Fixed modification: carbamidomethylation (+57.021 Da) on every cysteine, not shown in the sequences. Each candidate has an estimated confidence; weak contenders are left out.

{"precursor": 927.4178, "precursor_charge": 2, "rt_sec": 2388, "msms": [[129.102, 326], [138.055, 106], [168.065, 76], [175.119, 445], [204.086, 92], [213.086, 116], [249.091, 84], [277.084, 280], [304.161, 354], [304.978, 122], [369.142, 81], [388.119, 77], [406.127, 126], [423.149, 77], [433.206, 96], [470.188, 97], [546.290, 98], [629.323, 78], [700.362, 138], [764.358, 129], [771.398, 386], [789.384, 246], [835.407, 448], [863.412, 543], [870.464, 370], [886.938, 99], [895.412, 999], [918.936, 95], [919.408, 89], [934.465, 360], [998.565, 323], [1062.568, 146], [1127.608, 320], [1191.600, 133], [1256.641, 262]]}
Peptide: M(ox)EEQEEKVAAM(ox)LEER
Confidence: 99%
Not ruled out: n/a
Molecular formula: C74H124N20O31S2 | Theoretical neutral mass: 1852.8183 Da | Explained intensity: 78% | Bond coverage: 11 of 14 | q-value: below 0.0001 | Source protein: Myosin motor domain-containing protein (DPMN_026642, A0A9D4RDQ0) | Residues: 824-838 | Organism: Dreissena polymorpha
Fragment assignments:
  895.412 precursor-CH4SO²⁺
  835.407 y7
  175.119 y1
  771.398 y7-CH4SO
  870.464 y8-CH4SO
  934.465 y8
  304.161 y2
  998.565 y9-CH4SO
  1127.608 y10-CH4SO
  277.084 b2
  1256.641 y11-CH4SO
  789.384 y13²⁺
  1062.568 y9
  700.362 y6-CH4SO
  1191.600 y10
  764.358 y6
  406.127 b3
  213.086 b2-CH4SO
  546.290 y4
  470.188 b4-CH4SO
  433.206 y3
  249.091 a2
  629.323 y5-CH4SO
  388.119 b3-H2O

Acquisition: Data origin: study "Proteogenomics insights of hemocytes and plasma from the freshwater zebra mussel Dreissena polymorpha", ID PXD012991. Source species: Dreissena polymorpha. Protease for the digest: trypsin. MS/MS acquired on Q Exactive.